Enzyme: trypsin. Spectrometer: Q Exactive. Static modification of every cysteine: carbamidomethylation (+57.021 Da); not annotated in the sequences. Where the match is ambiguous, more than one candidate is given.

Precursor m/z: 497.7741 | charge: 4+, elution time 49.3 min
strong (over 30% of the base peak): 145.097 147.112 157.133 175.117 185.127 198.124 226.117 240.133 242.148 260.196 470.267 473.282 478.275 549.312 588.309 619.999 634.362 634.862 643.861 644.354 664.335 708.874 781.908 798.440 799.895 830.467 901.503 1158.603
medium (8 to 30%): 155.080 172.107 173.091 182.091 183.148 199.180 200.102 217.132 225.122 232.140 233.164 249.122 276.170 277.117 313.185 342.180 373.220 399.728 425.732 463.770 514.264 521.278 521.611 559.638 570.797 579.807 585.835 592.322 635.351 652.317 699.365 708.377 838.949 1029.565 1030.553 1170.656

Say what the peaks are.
[(147.112, "y1+"), (225.122, "b2-NH3+"), (242.148, "b2+"), (260.196, "y2+"), (313.185, "b3+"), (521.611, "y13+++"), (570.797, "b10-H2O++"), (579.807, "b10++"), (643.861, "y11++"), (699.365, "y12-H2O++"), (708.377, "y12++"), (708.874, "y12++ isotope"), (781.908, "y13++"), (830.467, "b7+"), (901.503, "y8+"), (1029.565, "y9+"), (1158.603, "b10+")]

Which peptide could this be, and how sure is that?
LQALFEKEQAGVREEIK
Probability correct: 99%